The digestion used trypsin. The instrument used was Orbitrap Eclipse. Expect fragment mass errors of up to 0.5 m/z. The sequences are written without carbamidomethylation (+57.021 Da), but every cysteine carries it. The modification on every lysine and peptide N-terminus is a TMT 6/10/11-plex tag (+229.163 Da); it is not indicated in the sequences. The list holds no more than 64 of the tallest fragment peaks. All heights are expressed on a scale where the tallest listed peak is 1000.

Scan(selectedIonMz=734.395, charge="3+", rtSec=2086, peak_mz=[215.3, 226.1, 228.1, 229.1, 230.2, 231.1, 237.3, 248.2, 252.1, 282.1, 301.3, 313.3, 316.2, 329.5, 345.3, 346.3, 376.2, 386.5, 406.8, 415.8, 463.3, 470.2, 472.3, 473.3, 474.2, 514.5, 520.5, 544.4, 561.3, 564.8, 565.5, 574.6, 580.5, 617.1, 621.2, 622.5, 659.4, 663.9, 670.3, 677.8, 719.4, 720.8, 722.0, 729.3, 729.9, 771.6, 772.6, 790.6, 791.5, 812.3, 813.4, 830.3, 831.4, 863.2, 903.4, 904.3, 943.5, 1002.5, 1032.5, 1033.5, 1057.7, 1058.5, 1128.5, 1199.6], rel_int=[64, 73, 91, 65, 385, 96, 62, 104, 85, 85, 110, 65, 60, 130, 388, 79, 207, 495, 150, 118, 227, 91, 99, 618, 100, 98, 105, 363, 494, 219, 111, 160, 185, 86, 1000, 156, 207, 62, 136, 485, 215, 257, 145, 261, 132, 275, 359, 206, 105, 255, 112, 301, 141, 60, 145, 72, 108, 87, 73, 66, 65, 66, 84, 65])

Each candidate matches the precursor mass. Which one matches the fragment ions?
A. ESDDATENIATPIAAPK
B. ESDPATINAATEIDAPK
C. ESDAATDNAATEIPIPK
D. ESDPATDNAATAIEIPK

B = ESDPATINAATEIDAPK. Number of matched b and y ions: 7 for A, 15 for B, 6 for C and 7 for D.

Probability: 99%
Fragment assignments:
473.3	y2
561.3	b3
544.4	y3
772.6	y5 or y13^2
830.3	b6
729.3	b5
564.8	b9^2
376.2	y1
659.4	y4
831.4	b6 isotope
943.5	b7
520.5	b8-18^2
474.2	y2 isotope
1002.5	y7
1128.5	b9
1199.6	b10
1057.7	b8
237.3	y2^2